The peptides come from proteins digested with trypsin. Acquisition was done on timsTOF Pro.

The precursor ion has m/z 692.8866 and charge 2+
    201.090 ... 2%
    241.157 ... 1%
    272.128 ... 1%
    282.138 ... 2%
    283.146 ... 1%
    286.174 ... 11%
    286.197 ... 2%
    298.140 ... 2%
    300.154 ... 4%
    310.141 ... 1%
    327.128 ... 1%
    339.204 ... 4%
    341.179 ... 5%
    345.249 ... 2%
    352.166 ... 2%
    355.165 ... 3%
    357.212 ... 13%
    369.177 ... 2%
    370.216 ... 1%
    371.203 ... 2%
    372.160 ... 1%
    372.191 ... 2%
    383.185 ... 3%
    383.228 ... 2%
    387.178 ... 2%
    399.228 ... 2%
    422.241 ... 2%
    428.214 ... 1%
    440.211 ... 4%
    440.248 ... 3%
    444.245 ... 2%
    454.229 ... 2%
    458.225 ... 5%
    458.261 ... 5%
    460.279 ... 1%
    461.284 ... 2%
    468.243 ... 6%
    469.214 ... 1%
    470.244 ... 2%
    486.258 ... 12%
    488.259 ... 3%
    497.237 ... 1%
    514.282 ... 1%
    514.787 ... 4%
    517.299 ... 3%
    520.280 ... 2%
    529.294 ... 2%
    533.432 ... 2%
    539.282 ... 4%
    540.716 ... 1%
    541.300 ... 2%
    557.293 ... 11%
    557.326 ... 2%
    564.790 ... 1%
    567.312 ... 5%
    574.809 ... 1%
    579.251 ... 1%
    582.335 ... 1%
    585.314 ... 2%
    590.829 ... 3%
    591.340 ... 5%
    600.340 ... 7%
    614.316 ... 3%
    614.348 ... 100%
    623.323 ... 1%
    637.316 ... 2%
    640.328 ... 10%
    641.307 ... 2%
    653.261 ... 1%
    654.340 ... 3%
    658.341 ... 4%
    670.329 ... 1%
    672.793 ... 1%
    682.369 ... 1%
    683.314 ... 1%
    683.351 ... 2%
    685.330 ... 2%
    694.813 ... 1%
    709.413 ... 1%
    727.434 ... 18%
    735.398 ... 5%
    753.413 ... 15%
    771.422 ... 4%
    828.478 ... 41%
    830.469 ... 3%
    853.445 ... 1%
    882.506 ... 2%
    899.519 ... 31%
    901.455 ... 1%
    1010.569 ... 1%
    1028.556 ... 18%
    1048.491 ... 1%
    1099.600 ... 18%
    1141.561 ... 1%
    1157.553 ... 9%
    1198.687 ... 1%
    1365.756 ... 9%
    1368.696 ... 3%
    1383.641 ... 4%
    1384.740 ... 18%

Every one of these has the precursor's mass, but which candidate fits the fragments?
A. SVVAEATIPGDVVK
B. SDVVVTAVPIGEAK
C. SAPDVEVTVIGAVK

Choice A (SVVAEATIPGDVVK). Number of matched b and y ions: 17 for A, 4 for B and 0 for C.

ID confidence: 99%
Ion assignments:
mz,ion
345.249,y3
460.279,y4
517.299,y5
614.348,y6
727.434,y7
828.478,y8
899.519,y9
1028.556,y10
514.787,y10^2+
1099.600,y11
1198.687,y12
286.174,b3
357.212,b4
486.258,b5
557.293,b6
658.341,b7
771.422,b8
709.413,y7-18
882.506,y9-17
541.300,y11-18^2+
590.829,y12-18^2+
339.204,b4-18
468.243,b5-18
539.282,b6-18
640.328,b7-18
753.413,b8-18
458.261,a5
529.294,a6
300.154,internal VAE
369.177,internal PGDV
383.228,internal ATIP